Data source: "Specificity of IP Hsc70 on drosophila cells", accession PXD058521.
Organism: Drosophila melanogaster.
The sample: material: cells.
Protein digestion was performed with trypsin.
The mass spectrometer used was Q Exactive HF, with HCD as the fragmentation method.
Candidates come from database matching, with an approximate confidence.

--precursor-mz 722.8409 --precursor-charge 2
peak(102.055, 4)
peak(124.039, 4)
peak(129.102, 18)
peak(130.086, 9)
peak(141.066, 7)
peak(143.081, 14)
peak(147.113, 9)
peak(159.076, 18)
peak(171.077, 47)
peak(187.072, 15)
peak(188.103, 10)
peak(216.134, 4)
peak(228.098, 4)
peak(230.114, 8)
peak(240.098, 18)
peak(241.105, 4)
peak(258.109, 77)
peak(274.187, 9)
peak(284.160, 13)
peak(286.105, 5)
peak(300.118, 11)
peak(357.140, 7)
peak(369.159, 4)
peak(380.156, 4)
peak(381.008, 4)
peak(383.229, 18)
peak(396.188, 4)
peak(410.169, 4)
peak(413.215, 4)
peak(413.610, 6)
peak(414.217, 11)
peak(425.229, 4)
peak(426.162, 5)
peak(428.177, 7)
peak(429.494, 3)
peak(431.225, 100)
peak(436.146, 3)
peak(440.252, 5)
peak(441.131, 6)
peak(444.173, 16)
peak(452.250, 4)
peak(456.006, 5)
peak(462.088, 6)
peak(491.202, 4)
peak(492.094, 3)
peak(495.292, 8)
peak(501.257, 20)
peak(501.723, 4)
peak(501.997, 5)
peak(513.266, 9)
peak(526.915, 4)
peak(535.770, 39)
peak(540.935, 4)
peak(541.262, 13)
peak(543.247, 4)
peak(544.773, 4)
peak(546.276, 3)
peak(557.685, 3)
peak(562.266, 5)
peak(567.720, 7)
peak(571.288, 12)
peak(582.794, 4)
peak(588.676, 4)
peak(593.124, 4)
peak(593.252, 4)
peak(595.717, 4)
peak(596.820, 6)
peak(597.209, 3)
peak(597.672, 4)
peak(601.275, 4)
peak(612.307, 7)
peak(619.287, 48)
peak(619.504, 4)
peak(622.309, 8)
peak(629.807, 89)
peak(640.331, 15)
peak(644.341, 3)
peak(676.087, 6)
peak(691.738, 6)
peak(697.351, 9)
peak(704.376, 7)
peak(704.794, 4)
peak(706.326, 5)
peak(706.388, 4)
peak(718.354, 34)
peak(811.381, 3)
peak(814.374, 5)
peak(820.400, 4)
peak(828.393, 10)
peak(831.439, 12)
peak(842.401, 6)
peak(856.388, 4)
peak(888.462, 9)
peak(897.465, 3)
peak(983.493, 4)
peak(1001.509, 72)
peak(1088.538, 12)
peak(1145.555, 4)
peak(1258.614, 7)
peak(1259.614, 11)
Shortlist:
* GEP[Oxidation]GSP[Oxidation]GLVGMP[Oxidation]GNK	75%
Neutral mass: 1443.667 Da
Annotation: 147.113 -> y1; 431.225 -> y4; 562.266 -> y5; 619.287 -> y6; 718.354 -> y7; 831.439 -> y8; 888.462 -> y9; 1001.509 -> y10; 501.257 -> y10^2; 1088.538 -> y11; 544.773 -> y11^2; 1145.555 -> y12; 1258.614 -> y13; 629.807 -> y13^2; 187.072 -> b2; 300.118 -> b3; 357.140 -> b4; 444.173 -> b5; 129.102 -> y1-H2O; 130.086 -> y1-NH3; 413.215 -> y4-H2O; 535.770 -> y11-H2O^2; 426.162 -> b5-H2O; 159.076 -> a2; 143.081 -> internal P[Oxidation]G-CO; 171.077 -> internal P[Oxidation]G; 240.098 -> internal P[Oxidation]GS-H2O; 258.109 -> internal P[Oxidation]GS; 284.160 -> internal P[Oxidation]GL; 383.229 -> internal P[Oxidation]GLV; 428.177 -> internal P[Oxidation]GSP[Oxidation]G; 440.252 -> internal P[Oxidation]GLVG; 541.262 -> internal P[Oxidation]GSP[Oxidation]GL; 571.288 -> internal P[Oxidation]GLVGM; 102.055 -> E immonium